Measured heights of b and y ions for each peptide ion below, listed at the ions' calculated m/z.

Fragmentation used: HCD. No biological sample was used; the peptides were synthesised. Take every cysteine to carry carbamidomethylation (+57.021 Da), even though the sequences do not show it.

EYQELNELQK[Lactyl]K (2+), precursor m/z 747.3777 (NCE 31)
```text
  (147.113, 559) "y1"
  (293.113, 261) "b2"
  (347.229, 999) "y2"
  (421.172, 229) "b3"
  (472.774, 15) "y7++"
  (475.287, 425) "y3"
  (550.214, 104) "b4"
  (588.372, 549) "y4"
  (601.325, 63) "y9++"
  (663.298, 33) "b5"
  (717.414, 397) "y5"
  (831.457, 986) "y6"
  (906.384, 51) "b7"
  (944.541, 754) "y7"
  (1019.468, 20) "b8"
  (1073.584, 615) "y8"
  (1201.642, 241) "y9"
```

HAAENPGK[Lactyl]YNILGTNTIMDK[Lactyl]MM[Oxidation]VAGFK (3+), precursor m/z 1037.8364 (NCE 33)
```text
  (147.113, 344) "y1"
  (209.103, 433) "b2"
  (280.140, 116) "b3"
  (294.181, 163) "y2"
  (351.203, 440) "y3"
  (409.183, 225) "b4"
  (422.240, 555) "y4"
  (439.212, 394) "b8++"
  (520.743, 135) "b9++"
  (521.308, 241) "y5"
  (523.226, 751) "b5"
  (577.765, 154) "b10++"
  (623.287, 55) "y10++"
  (634.307, 730) "b11++"
  (668.344, 240) "y6"
  (677.300, 224) "b7"
  (799.384, 285) "y7"
  (877.416, 999) "b8"
  (877.429, 999) "b16++"
  (999.491, 270) "b18++"
  (999.500, 270) "y8"
  (1040.480, 421) "b9"
  (1114.527, 419) "y9"
  (1154.522, 878) "b10"
  (1245.568, 620) "y10"
  (1267.607, 714) "b11"
  (1358.652, 216) "y11"
  (1380.691, 471) "b12"
  (1437.712, 133) "b13"
  (1459.699, 122) "y12"
  (1538.760, 72) "b14"
  (1573.742, 59) "y13"
  (1652.803, 58) "b15"
  (1731.811, 109) "y15"
```

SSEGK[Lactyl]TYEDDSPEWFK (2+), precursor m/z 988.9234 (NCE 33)
```text
  (147.113, 388) "y1"
  (175.071, 278) "b2"
  (294.181, 584) "y2"
  (480.261, 576) "y3"
  (561.251, 161) "b5"
  (609.303, 111) "y4"
  (706.356, 999) "y5"
  (793.388, 853) "y6"
  (908.415, 389) "y7"
  (1023.442, 304) "y8"
  (1152.484, 606) "y9"
  (1315.548, 878) "y10"
  (1416.595, 743) "y11"
```

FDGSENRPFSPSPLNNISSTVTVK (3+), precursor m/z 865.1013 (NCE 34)
```text
  (147.113, 463) "y1"
  (246.181, 127) "y2"
  (263.103, 326) "b2"
  (320.124, 82) "b3"
  (347.229, 326) "y3"
  (446.297, 155) "y4"
  (547.345, 89) "y5"
  (588.335, 80) "y11++"
  (634.377, 248) "y6"
  (636.862, 113) "y12++"
  (709.820, 60) "b13++"
  (721.409, 999) "y7"
  (806.343, 233) "b7"
  (834.493, 237) "y8"
  (948.536, 279) "y9"
  (1050.464, 157) "b9"
  (1062.579, 489) "y10"
  (1137.496, 402) "b10"
  (1166.101, 116) "y22++"
  (1175.663, 158) "y11"
  (1224.095, 104) "b23++"
  (1272.716, 223) "y12"
  (1321.581, 656) "b12"
  (1359.748, 68) "y13"
  (1456.801, 90) "y14"
  (1531.718, 162) "b14"
```

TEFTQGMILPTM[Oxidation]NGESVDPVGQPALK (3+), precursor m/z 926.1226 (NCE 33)
```text
  (147.113, 145) "y1"
  (231.098, 183) "b2"
  (260.197, 109) "y2"
  (331.234, 42) "y3"
  (378.166, 95) "b3"
  (405.248, 141) "y8++"
  (428.287, 734) "y4"
  (462.761, 26) "y9++"
  (607.272, 35) "b5"
  (613.367, 234) "y6"
  (664.294, 39) "b6"
  (712.435, 67) "y7"
  (795.334, 104) "b7"
  (809.488, 999) "y8"
  (908.418, 166) "b8"
  (924.515, 469) "y9"
  (1021.502, 141) "b9"
  (1023.583, 180) "y10"
  (1110.615, 247) "y11"
  (1239.658, 62) "y12"
  (1296.679, 106) "y13"
  (1410.722, 110) "y14"
```

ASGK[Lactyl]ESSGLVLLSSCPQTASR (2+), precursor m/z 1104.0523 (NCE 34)
```text
  (159.076, 171) "b2"
  (175.119, 729) "y1"
  (262.151, 321) "y2"
  (333.188, 218) "y3"
  (416.214, 342) "b4"
  (545.257, 160) "b5"
  (659.347, 999) "y6"
  (889.426, 138) "b9"
  (988.495, 121) "b10"
  (1016.996, 121) "b20++"
  (1488.784, 386) "y14"
```

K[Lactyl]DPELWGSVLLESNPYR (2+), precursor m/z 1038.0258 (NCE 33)
```text
  (175.119, 171) "y1"
  (316.150, 515) "b2"
  (435.235, 290) "y3"
  (542.246, 280) "b4"
  (549.278, 106) "y4"
  (636.310, 386) "y5"
  (655.330, 437) "b5"
  (765.353, 230) "y6"
  (841.409, 149) "b6"
  (878.437, 343) "y7"
  (880.454, 69) "y15++"
  (950.970, 94) "b16++"
  (991.521, 512) "y8"
  (1090.589, 216) "y9"
  (1177.621, 249) "y10"
  (1234.643, 999) "y11"
  (1420.722, 635) "y12"
  (1533.806, 216) "y13"
```

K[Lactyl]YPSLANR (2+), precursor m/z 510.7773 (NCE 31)
```text
  (175.119, 61) "y1"
  (289.162, 7) "y2"
  (329.188, 202) "y6++"
  (360.199, 28) "y3"
  (364.187, 105) "b2"
  (410.719, 9) "y7++"
  (423.721, 1) "b7++"
  (461.239, 5) "b3"
  (473.283, 33) "y4"
  (548.271, 1) "b4"
  (560.315, 82) "y5"
  (657.368, 999) "y6"
  (732.393, 3) "b6"
  (820.431, 50) "y7"
  (846.436, 1) "b7"
```

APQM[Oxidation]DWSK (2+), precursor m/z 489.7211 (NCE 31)
```text
  (147.113, 164) "y1"
  (169.097, 133) "b2"
  (234.145, 129) "y2"
  (268.129, 3) "y4++"
  (297.156, 40) "b3"
  (405.676, 18) "y6++"
  (420.224, 115) "y3"
  (444.191, 14) "b4"
  (454.203, 999) "y7++"
  (535.251, 62) "y4"
  (559.218, 20) "b5"
  (682.286, 105) "y5"
  (745.297, 12) "b6"
  (810.345, 176) "y6"
  (832.329, 1) "b7"
  (907.398, 38) "y7"
```

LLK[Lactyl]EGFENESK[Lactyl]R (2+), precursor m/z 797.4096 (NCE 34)
```text
  (175.119, 287) "y1"
  (227.175, 92) "b2"
  (375.235, 38) "y2"
  (427.292, 237) "b3"
  (445.237, 40) "b7++"
  (462.267, 167) "y3"
  (556.334, 42) "b4"
  (591.310, 77) "y4"
  (684.326, 37) "y10++"
  (705.353, 276) "y5"
  (834.395, 259) "y6"
  (981.464, 190) "y7"
  (1038.485, 999) "y8"
  (1167.528, 930) "y9"
  (1367.644, 347) "y10"
```

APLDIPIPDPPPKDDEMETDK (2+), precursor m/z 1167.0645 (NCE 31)
```text
  (147.113, 16) "y1"
  (169.097, 10) "b2"
  (262.140, 23) "y2"
  (282.181, 42) "b3"
  (363.187, 61) "y3"
  (397.208, 520) "b4"
  (510.292, 545) "b5"
  (604.261, 9) "y10++"
  (607.345, 96) "b6"
  (623.271, 34) "y5"
  (701.314, 220) "y12++"
  (720.429, 223) "b7"
  (752.313, 25) "y6"
  (807.354, 118) "y14++"
  (817.482, 3) "b8"
  (867.340, 28) "y7"
  (912.422, 32) "y16++"
  (932.509, 387) "b9"
  (968.964, 117) "y17++"
  (982.367, 12) "y8"
  (1036.498, 24) "b19++"
  (1207.515, 32) "y10"
  (1401.620, 999) "y12"
  (1466.789, 8) "b14"
  (1516.647, 2) "y13"
  (1613.700, 98) "y14"
  (1726.784, 10) "y15"
  (1823.837, 40) "y16"
```

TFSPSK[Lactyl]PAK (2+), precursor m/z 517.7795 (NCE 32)
```text
  (147.113, 607) "y1"
  (218.150, 263) "y2"
  (249.123, 545) "b2"
  (301.679, 24) "y5++"
  (315.203, 374) "y3"
  (336.155, 156) "b3"
  (350.205, 360) "y6++"
  (393.721, 98) "y7++"
  (433.208, 25) "b4"
  (515.319, 66) "y4"
  (602.351, 209) "y5"
  (699.404, 450) "y6"
  (786.436, 999) "y7"
  (933.504, 52) "y8"
```

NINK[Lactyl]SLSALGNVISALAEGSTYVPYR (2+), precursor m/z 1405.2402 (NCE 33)
```text
  (175.119, 320) "y1"
  (228.134, 224) "b2"
  (342.177, 174) "b3"
  (435.235, 999) "y3"
  (534.303, 185) "y4"
  (542.293, 331) "b4"
  (629.325, 94) "b5"
  (697.367, 86) "y5"
  (798.414, 162) "y6"
  (813.430, 56) "y15++"
  (885.446, 115) "y7"
  (900.479, 83) "b8"
  (942.468, 352) "y8"
  (1071.510, 151) "y9"
  (1142.548, 239) "y10"
  (1255.632, 193) "y11"
  (1326.669, 147) "y12"
  (1413.701, 271) "y13"
  (1526.785, 296) "y14"
  (1625.853, 101) "y15"
  (1739.896, 82) "y16"
  (1796.918, 221) "y17"
  (1910.002, 86) "y18"
```